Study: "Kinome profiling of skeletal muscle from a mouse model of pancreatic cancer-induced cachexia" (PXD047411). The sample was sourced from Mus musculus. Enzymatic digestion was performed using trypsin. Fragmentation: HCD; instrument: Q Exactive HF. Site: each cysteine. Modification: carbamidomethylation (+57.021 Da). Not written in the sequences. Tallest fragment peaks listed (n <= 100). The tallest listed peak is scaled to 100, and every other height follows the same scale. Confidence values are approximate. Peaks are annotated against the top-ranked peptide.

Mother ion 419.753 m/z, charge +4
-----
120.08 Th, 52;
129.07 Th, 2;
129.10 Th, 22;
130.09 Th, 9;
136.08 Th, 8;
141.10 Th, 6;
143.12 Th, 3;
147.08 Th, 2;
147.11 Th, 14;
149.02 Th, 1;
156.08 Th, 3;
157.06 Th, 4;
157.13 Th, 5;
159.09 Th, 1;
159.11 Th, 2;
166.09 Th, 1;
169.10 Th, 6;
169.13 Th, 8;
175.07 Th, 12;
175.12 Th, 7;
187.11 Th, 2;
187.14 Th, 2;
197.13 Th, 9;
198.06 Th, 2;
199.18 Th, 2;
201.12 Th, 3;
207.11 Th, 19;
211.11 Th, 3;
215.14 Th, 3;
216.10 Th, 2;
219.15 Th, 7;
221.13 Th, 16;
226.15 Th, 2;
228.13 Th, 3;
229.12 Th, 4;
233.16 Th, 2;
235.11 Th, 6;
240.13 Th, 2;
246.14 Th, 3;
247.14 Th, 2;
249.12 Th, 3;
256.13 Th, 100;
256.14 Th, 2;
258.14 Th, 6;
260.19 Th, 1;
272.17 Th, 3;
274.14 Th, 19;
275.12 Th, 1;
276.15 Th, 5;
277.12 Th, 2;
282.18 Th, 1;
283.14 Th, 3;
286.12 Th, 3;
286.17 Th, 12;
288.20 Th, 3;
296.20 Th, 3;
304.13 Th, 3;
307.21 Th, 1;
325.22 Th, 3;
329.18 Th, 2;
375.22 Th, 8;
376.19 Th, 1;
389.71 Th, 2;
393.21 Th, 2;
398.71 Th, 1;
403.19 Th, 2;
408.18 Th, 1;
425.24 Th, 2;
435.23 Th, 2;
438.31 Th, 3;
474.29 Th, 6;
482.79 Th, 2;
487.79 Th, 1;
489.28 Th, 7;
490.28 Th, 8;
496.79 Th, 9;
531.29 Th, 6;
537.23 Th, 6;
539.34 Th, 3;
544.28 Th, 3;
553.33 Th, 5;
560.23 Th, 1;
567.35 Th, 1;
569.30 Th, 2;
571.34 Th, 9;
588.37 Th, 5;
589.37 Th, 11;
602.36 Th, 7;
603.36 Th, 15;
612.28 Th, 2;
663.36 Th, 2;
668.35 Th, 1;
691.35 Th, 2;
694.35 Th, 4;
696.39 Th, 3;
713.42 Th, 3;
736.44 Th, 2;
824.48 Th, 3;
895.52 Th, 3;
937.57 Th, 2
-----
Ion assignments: [(147.11, "y1"), (276.15, "y2"), (375.22, "y3"), (474.29, "y4"), (571.34, "y5"), (286.17, "y5²⁺"), (226.15, "b2"), (325.22, "b3"), (438.31, "b4"), (567.35, "b5"), (696.39, "b6"), (824.48, "b7"), (496.79, "b9²⁺"), (553.33, "b10²⁺"), (129.10, "y1-H2O"), (130.09, "y1-NH3"), (258.14, "y2-H2O"), (307.21, "b3-H2O"), (487.79, "b9-H2O²⁺")]
Shortlist: {"KPVIEEKPAIPVVEK": "99%"}
Formula: C78H134N18O22; Backbone bonds with an ion: 12 of 14; Protein: Titin (Ttn, A2ASS6); Residues: 12441-12455